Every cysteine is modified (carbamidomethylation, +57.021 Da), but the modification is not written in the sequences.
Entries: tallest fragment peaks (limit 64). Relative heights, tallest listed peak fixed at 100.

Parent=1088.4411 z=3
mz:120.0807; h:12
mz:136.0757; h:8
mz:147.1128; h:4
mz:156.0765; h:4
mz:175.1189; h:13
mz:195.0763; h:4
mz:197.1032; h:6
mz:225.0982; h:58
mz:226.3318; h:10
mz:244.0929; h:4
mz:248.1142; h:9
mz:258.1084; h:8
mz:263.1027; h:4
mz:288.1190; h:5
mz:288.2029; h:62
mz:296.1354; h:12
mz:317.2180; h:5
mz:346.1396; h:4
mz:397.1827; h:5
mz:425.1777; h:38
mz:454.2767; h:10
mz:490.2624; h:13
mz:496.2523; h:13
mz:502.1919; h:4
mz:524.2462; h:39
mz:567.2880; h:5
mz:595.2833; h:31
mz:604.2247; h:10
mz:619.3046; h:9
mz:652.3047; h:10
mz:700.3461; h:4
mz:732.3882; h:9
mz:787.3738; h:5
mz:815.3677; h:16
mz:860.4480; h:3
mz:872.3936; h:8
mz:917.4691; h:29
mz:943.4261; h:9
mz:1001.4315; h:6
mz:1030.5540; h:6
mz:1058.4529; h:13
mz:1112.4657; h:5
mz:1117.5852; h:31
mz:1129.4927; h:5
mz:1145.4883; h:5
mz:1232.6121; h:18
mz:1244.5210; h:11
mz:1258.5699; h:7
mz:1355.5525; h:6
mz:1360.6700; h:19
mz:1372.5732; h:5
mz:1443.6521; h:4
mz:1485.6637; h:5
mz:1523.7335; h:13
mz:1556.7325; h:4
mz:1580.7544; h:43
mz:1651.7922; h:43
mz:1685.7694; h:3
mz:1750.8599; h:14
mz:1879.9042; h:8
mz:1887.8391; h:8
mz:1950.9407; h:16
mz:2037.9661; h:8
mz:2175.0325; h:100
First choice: QEFDTM(+15.99)EDQAGDYTMLQDQEGDMDHGLK (0.65); else QEFDTMEDQAGDYTM(+15.99)LQDQEGDMDHGLK (0.25)
Peak labels under the best match:
F immonium: 120.0807
Y immonium: 136.0757
y1: 147.1128
b2: 258.1084
y3: 317.2180
y4: 454.2767
b4-H2O: 502.1919
b5-NH3: 604.2247
y6: 700.3461
y7: 815.3677
y8: 872.3936
y9: 1001.4315
y10-NH3: 1112.4657
y10: 1129.4927
y11: 1244.5210
y12-NH3: 1355.5525
y12: 1372.5732
y13: 1485.6637
Looks chimeric with: HSAEVAGYQDSIGQLESDLR (2+, m/z 1088.02): y1 175.1189, b2 225.0982, y2 288.2029, b3 296.1354, b4 425.1777, y4 490.2624, b5 524.2462, b6 595.2833, y5 619.3046, b7 652.3047, y6 732.3882, y7 860.4480, y8 917.4691, b9 943.4261, y9 1030.5540, b10 1058.4529, y10 1117.5852, b11 1145.4883, y11 1232.6121, b12 1258.5699, y12 1360.6700, b14 1443.6521, y13 1523.7335, b15 1556.7325, y14 1580.7544, y15 1651.7922, b16 1685.7694, y16 1750.8599, y17 1879.9042, b18 1887.8391, y18 1950.9407, y19 2037.9661

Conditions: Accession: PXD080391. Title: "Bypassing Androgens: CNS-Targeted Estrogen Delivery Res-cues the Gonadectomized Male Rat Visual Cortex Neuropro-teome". The sample under study is from Rattus norvegicus. Visual cortex homogenized in 8 M urea, reduced, alkylated, trypsin digested, C18 cleanup; nanoLC on PepMap Neo C18 with Orbitrap Exploris 480, positive mode, DDA (90 min gradient) and DIA (60 min, variable 8 m/z windows). Sample conditions: strain: Brown Norway; material: visual cortex; treatment: orchiectomy. Protein cleavage by trypsin. Data acquired on Orbitrap Exploris 480.